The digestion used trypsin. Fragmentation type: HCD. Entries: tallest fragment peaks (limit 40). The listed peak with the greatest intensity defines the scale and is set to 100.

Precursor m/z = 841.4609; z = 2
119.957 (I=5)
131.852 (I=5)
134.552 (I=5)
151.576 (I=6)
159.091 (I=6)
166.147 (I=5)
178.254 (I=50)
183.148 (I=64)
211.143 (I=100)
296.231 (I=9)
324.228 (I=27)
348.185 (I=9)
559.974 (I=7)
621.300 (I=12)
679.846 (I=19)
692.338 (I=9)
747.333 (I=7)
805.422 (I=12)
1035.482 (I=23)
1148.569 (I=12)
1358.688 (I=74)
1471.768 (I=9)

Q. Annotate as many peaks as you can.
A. [(211.143, "b2+"), (1358.688, "y12+"), (183.148, "a2+"), (324.228, "b3+"), (1035.482, "y9+"), (679.846, "y12++"), (1148.569, "y10+"), (621.300, "y5+"), (805.422, "y7+"), (692.338, "y6+"), (1471.768, "y13+"), (296.231, "a3+"), (348.185, "y3+"), (159.091, "W immonium")]

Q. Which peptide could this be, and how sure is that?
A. PILPLIDDLASWNSK - high

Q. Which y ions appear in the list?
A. y3, y5, y6, y7, y9, y10, y12 and y13.

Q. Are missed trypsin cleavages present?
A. No, none.